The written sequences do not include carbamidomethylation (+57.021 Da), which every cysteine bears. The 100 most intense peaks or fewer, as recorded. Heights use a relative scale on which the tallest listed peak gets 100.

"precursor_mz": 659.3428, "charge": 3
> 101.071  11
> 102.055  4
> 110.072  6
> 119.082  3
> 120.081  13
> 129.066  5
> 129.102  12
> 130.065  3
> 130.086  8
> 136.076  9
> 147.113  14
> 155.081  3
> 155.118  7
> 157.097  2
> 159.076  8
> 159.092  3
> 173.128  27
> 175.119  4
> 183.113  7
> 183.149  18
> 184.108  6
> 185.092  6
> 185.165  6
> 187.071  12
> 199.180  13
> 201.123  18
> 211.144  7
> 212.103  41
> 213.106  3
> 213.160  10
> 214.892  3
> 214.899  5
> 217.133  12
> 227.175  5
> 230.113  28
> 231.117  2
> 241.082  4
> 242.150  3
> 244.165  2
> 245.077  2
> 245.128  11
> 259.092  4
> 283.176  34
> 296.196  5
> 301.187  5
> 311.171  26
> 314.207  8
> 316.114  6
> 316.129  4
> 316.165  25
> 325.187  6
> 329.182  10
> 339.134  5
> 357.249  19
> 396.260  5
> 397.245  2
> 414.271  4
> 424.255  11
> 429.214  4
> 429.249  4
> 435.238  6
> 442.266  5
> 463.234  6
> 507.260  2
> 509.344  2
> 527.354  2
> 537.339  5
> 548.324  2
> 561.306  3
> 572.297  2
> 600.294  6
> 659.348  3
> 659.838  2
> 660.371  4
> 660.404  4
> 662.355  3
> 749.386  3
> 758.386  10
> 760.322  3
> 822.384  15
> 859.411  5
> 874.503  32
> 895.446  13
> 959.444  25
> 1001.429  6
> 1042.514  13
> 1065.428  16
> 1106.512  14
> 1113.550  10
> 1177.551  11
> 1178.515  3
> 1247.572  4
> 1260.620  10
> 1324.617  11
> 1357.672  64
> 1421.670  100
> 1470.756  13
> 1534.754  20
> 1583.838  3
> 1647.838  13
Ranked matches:
1) GATVLLPFAFHCTGM[Oxidation]PIK (0.85)
2) GATVLLPFAFHCTM[Oxidation]GPIK (0.10)
Mods: oxidation on M15 | Calculated monoisotopic mass: 1975.0060 Da | Precursor mass error: +0.3 ppm | Bond coverage: 14 of 17 | Precursor neutral mass: 1975.007 Da | Residues the ladder does not order: G1-A2, G14-M15, P16-I17
Peaks accounted for, taking the likeliest candidate:
  147.113 y(1)
  357.249 y(3)
  561.306 y(5)
  662.355 y(6)
  822.384 y(7)
  959.444 y(8)
  1106.512 y(9)
  1177.551 y(10)
  1324.617 y(11)
  1421.670 y(12)
  1534.754 y(13)
  1647.838 y(14)
  129.066 b(2)
  230.113 b(3)
  329.182 b(4)
  442.266 b(5)
  129.102 y(1)-H2O
  130.086 y(1)-NH3
  758.386 y(7)-CH4SO
  895.446 y(8)-CH4SO
  1042.514 y(9)-CH4SO
  1113.550 y(10)-CH4SO
  1260.620 y(11)-CH4SO
  1357.672 y(12)-CH4SO
  1470.756 y(13)-CH4SO
  1583.838 y(14)-CH4SO
  212.103 b(3)-H2O
  311.171 b(4)-H2O
  424.255 b(5)-H2O
  537.339 b(6)-H2O
  101.071 a(2)
  301.187 a(4)
  414.271 a(5)
  159.076 int TG
  173.128 int TV-CO
  183.113 int TV-H2O
  183.149 int LP-CO
  185.165 int VL-CO
  199.180 int LL-CO
  201.123 int TV
  211.144 int LP
  213.160 int VL
  217.133 int PF-CO
  227.175 int LL
  245.128 int PF
  296.196 int TVL-H2O
  314.207 int TVL
  316.165 int PFA
  429.249 int LPFA
  463.234 int PFAF
  600.294 int PFAFH
  760.322 int PFAFHC
  110.072 immonium H
  120.081 immonium F
  213.106 b(3)-H2O+i
  231.117 b(3)+i

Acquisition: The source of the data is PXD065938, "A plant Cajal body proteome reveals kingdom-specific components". Sample: Nicotiana benthamiana. The digestion used trypsin. Note that fragments of known charge are reported as if singly charged.